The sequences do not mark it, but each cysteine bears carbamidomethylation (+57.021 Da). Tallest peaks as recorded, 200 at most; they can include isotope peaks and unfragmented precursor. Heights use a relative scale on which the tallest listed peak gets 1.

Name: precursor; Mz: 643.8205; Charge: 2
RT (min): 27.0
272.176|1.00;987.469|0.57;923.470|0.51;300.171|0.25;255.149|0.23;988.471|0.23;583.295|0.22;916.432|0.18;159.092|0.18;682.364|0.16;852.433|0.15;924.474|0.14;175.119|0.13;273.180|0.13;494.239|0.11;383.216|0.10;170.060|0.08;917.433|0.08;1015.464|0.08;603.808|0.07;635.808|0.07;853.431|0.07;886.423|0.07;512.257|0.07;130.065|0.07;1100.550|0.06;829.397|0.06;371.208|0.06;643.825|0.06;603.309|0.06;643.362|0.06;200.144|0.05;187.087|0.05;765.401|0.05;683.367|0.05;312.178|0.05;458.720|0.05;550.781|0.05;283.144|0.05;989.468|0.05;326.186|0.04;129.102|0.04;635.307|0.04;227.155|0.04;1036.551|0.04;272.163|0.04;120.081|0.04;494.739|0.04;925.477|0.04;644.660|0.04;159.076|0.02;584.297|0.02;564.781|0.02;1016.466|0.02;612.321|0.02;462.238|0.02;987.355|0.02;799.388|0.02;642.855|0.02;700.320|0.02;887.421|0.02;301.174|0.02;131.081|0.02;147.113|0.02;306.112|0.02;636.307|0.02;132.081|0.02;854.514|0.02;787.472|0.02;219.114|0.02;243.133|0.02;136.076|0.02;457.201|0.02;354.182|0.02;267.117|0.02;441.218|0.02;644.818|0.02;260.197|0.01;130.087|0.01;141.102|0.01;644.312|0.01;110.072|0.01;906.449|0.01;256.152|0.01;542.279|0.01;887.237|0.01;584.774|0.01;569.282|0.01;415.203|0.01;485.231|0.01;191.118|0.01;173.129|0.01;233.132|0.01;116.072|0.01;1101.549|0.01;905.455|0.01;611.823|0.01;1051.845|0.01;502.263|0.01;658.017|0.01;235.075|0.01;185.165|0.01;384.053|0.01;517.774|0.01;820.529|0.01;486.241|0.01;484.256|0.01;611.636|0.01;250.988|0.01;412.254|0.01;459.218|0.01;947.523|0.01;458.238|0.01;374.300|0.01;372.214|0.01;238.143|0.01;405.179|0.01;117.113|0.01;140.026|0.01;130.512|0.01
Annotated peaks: 175.119 -> y_1 +R | 312.178 -> y_2 +H | 383.216 -> y_3 +A | 512.257 -> y_4 +E | 583.295 -> y_5 +A | 682.364 -> y_6 +V | 829.397 -> y_7 +M(ox) | 415.203 -> y_7 2+ | 916.432 -> y_8 +S | 458.720 -> y_8 2+ | 987.469 -> y_9 +A | 494.239 -> y_9 2+ | 1100.550 -> y_10 +I | 550.781 -> y_10 2+ | 300.171 -> b_2 +WI | 371.208 -> b_3 +A | 458.238 -> b_4 +S | 283.144 -> y_5-H2O 2+ | 765.401 -> y_7-CH4SO | 852.433 -> y_8-CH4SO | 923.470 -> y_9-CH4SO | 462.238 -> y_9-CH4SO 2+ | 485.231 -> y_9-H2O 2+ | 1036.551 -> y_10-CH4SO | 272.176 -> a_2 | 611.823 -> parent-CH4SO 2+ | 635.307 -> parent-NH3 2+ | 131.081 -> internal AS-CO | 159.076 -> internal AS | 235.075 -> internal SM(ox) | 306.112 -> internal ASM(ox) | 405.179 -> internal ASM(ox)V | 110.072 -> imm H | 159.092 -> imm W | 273.180 -> a_2 isotope | 301.174 -> b_2 isotope | 372.214 -> b_3 isotope | 459.218 -> y_8 2+ isotope | 494.739 -> y_9 2+ isotope | 584.297 -> y_5 isotope | 683.367 -> y_6 isotope | 853.431 -> y_8-CH4SO isotope | 917.433 -> y_8 isotope | 924.474 -> y_9-CH4SO isotope | 925.477 -> y_9-CH4SO 2nd isotope | 988.471 -> y_9 isotope | 989.468 -> y_9 2nd isotope | 1101.549 -> y_10 isotope
What it could be: {"WIASM(ox)VAEAHR": 0.99}
Modifications: oxidation on M5; Elemental formula: C56H87N17O16S; Theoretical neutral mass: 1285.6237 Da; Error: +2.1 ppm; Explained intensity: 72%; Precursor neutral mass: 1285.626 Da

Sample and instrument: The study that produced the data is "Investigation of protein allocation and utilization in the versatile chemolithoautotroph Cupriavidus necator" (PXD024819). Sample organism: Cupriavidus necator H16. The peptides come from proteins digested with trypsin. Acquisition details: instrument Q Exactive HF, fragmentation HCD.